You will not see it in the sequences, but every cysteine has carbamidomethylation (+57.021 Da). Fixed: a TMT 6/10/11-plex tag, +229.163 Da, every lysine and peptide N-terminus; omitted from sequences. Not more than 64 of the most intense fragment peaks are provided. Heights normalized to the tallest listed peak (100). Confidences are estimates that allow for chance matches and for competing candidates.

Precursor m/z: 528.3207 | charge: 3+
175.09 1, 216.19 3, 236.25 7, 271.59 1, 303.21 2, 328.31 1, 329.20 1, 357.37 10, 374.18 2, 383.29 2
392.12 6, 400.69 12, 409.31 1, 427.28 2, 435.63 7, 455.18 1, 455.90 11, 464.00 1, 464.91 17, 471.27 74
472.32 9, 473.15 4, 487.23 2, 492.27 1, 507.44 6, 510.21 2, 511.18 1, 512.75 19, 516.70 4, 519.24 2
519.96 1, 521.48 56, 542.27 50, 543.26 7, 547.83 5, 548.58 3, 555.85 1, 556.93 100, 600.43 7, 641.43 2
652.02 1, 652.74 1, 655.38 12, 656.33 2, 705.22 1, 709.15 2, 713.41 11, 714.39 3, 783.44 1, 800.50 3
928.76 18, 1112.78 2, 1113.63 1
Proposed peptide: LGSLLSQLAPAQR
Reliability: 99%
Alternative assignments: -
PTMs: only the fixed ones | Formula: C67[13C]4H124N19[15N]O20 | Calculated monoisotopic mass: 1581.9405 Da | Precursor mass error: -0.2 ppm | Bond coverage: 6 of 12 | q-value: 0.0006 | Observed mass: 1581.940 Da
Interpreted peaks:
- y4²⁺, 236.25
- b5²⁺, 357.37
- b6²⁺, 400.69
- y8²⁺, 435.63
- b7-H2O²⁺, 455.90
- b7²⁺, 464.91
- y4, 471.27
- y4 M+1, 472.32
- b8-H2O²⁺ or b8-NH3²⁺, 512.75
- b8²⁺, 521.48
- y5, 542.27
- y5 M+1, 543.26
- b9-H2O²⁺, 547.83
- b9²⁺, 556.93
- b4, 600.43
- y6, 655.38
- y6 M+1, 656.33
- b5, 713.41
- b5 M+1, 714.39
- y7, 783.44
- b6, 800.50
- b9, 1112.78
- b9 M+1, 1113.63

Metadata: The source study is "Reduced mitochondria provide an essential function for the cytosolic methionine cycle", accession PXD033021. Organism of origin: Paratrimastix pyriformis. The sample: material: cells; tmt channels: differential centrifugation subcellular fractions (LOPIT). The proteins had been digested by trypsin. Peptides were fragmented with CID and the spectra were recorded on Orbitrap Fusion. Fragment tolerance: 0.5 m/z.